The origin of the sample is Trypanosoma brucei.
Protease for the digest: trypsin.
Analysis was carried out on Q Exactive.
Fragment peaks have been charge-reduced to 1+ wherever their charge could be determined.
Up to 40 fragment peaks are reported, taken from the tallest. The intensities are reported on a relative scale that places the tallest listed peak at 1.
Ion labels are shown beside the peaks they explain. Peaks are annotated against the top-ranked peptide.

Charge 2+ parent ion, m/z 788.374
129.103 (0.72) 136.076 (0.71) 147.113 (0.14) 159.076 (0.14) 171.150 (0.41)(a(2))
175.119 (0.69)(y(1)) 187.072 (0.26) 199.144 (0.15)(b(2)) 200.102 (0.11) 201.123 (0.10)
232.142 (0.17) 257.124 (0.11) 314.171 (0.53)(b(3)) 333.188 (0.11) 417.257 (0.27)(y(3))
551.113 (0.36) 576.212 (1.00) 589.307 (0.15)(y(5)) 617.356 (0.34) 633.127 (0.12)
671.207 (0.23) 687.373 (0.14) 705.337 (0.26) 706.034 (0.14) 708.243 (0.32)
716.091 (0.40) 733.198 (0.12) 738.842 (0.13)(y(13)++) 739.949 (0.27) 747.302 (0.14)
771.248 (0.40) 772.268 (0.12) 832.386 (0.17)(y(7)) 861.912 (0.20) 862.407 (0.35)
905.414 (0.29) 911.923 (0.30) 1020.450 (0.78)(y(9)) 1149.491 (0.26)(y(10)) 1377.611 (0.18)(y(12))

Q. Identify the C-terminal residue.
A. R, arginine.

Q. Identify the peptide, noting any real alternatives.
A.
1. VVDLEGMNEGDKNR (prob. 0.99)

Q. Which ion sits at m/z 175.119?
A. The peak at m/z 175.119 is assigned to y(1), which represents the last residue (R), charge 1+.

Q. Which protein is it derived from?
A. non-specific serine/threonine protein kinase (Tb10.70.0960, Q38B10), residues 63 to 76; number of other genes with the same peptide: 1.